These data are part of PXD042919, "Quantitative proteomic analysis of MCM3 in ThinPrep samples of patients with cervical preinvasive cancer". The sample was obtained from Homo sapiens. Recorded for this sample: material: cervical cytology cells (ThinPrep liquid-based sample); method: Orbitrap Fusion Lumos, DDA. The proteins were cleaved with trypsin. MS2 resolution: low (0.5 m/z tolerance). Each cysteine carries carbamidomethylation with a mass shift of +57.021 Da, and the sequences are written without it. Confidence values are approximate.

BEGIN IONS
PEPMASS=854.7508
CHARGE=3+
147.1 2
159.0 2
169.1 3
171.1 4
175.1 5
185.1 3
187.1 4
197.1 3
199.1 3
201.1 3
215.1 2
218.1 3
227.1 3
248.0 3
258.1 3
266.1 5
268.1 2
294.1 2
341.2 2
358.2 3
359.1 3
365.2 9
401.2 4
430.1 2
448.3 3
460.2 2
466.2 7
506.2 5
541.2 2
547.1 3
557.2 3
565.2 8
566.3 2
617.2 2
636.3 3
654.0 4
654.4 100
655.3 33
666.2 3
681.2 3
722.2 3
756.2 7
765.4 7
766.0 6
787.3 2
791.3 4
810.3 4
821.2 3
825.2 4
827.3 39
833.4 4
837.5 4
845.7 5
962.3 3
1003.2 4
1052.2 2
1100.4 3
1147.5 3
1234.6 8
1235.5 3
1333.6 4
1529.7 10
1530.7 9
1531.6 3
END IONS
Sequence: TPCTVSCNIPVVSGKECE[Methyl]EIIR (prob. 45%) or TPCTVSCNIPVVSGKECEE[Methyl]IIR (prob. 45%)
Too few site-determining ions to place the modification firmly.
Protein: Fibrinogen beta chain (FGB, P02675)
Species: Homo sapiens
Observed mass: 2561.231 Da
Marked peaks (top candidate):
ion	m/z
y1	175.1
y3	401.2
y3^2	201.1
y6	833.4
y9	1147.5
y10	1234.6
y11	1333.6
y13	1529.7
y13^2	765.4
y18^2	1052.2
b2	199.1
b4	460.2
y9-H2O^2	565.2
b3-H2O	341.2
b5-H2O	541.2
a2	171.1
y10 isotope	1235.5
y13 isotope	1530.7